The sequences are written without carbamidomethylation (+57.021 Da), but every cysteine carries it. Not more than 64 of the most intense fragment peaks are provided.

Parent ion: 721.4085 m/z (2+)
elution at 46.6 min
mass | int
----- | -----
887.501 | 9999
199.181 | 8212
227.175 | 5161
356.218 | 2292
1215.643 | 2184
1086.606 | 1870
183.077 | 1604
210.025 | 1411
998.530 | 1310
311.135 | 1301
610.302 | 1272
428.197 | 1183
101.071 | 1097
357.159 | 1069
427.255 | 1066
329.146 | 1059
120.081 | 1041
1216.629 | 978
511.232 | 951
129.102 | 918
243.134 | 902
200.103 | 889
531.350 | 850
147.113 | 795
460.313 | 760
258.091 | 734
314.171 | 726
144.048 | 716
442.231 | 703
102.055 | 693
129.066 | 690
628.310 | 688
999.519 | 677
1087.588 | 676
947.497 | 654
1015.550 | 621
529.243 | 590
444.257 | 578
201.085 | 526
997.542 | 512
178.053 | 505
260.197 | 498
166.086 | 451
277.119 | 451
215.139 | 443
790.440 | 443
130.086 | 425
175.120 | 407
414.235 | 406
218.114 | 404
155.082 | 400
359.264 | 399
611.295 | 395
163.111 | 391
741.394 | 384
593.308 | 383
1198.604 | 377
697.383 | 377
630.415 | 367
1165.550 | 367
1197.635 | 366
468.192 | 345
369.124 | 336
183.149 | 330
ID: LIEAQPCVATVLK, 99%
Mods: only the fixed ones
Molecular formula: C64H112N16O19S
Backbone bonds with an ion: 10 of 12
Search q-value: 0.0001
Fragment annotation:
y8: 887.50
a2: 199.18
b2: 227.18
b3: 356.22
y11: 1215.64
y10: 1086.61
int. EA-H2O: 183.08
y9-NH3: 998.53
int. EAQ-H2O: 311.14
int. PCVA: 428.20
imm(Q): 101.07
int. PCV: 357.16
b4: 427.26
int. EAQ: 329.15
y1-H2O: 129.10
int. IE: 243.13
int. AQ: 200.10
y5: 531.35
y1: 147.11
y4: 460.31
int. PC: 258.09
int. IEA: 314.17
int. IEAQ: 442.23
imm(E): 102.06
int. PCVATV: 628.31
y9: 1015.55
int. PCVAT: 529.24
y8++: 444.26
int. EA: 201.09
y9-H2O: 997.54
y2: 260.20
int. IE-CO: 215.14
y1-NH3: 130.09
y3: 359.26
y11-NH3: 1198.60
y6: 630.42
y11-H2O: 1197.64

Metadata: Peptides were produced with trypsin as the protease. MS/MS on Q Exactive, fragmentation by HCD.